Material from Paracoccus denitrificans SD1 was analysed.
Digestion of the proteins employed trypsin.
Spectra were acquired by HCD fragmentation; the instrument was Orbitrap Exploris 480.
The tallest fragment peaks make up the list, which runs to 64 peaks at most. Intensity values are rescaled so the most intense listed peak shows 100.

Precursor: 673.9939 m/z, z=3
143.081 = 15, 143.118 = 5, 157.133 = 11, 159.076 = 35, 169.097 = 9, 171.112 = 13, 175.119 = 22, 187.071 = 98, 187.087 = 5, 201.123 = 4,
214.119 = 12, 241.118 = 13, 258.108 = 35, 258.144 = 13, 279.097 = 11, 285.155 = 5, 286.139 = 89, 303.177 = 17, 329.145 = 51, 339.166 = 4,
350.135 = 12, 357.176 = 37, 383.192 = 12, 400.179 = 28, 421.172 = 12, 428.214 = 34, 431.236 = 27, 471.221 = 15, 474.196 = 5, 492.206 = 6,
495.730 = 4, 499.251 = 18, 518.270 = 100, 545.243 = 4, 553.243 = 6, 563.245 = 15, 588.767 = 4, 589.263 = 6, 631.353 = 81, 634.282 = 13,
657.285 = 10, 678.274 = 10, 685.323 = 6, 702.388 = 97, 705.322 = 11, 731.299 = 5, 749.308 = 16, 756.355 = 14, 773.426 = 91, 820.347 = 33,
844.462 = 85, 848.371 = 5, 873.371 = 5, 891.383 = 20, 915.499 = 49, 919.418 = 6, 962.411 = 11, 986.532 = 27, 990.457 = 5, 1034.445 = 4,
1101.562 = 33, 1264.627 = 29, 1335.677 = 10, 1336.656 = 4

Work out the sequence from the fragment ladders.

Neutral precursor mass: 2018.960 Da, from m/z 673.9939 at charge 3+.

y series from the C-terminal end, starting value H2O + H+ (19.018):
y1 175.119: +156.101 = R
y2 303.177: +128.058 = Q
y3 431.236: +128.059 = Q
y4 518.270: +87.034 = S
y5 631.353: +113.083 = L/I
y6 702.388: +71.035 = A
y7 773.426: +71.038 = A
y8 844.462: +71.036 = A
y9 915.499: +71.037 = A
y10 986.532: +71.033 = A
y11 1101.562: +115.030 = D
y12 1264.627: +163.065 = Y
y13 1335.677: +71.050 = A
The gap from the last y ion to the whole peptide (MH+) is 684.29, which corresponds to a stretch that the mass alone does not identify

The b series is read from the N-terminus and starts from a proton (1.007):
b ion 187.071: +186.064 = a mass that would fit W, or A + D, or E + G
b ion 286.139: +99.068 = V
b ion 357.176: +71.037 = A
b ion 428.214: +71.038 = A
b ion 499.251: +71.037 = A
b ion 756.355: +257.104 = a mass that would fit A + W, or E + Q
b ion 919.418: +163.063 = Y
b ion 1034.445: +115.027 = D

Given the precursor mass, the b ion at 499.251 and the y ion at 1335.677 break bonds that are 186.05 apart: a mass that would fit A + D, or E + G

These steps get as far as <gap 186.064>VAAA<gap 186.05>AYDAAAAALSQQR, leaving the gaps open. L = Leu or Ile.

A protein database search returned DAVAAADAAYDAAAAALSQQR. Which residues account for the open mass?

186.064 Da is DA, whose residues add up to 186.064.
186.05 Da is DA, whose residues add up to 186.064.
Calculated mass 2018.966 Da; observed 2018.960 Da.

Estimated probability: 99%
Identified fragments: internal AA (143.081), internal AV-CO (143.118), a2 (159.076), internal AV (171.112), y1 (175.119), b2 (187.071), internal LS (201.123), internal AAA (214.119), internal AAD (258.108), a3 (258.144), internal YD (279.097), internal AAAA (285.155), b3 (286.139), y2 (303.177), internal AAAD (329.145), b4-H2O (339.166), internal AYD (350.135), b4 (357.176), internal DAAY (421.172), b5 (428.214), y3 (431.236), b6 (499.251), y4 (518.270), y5 (631.353), y6 (702.388), b9 (756.355), y7 (773.426), y8 (844.462), y9 (915.499), b10 (919.418), y10 (986.532), b11 (1034.445), y11 (1101.562), y12 (1264.627), y13 (1335.677)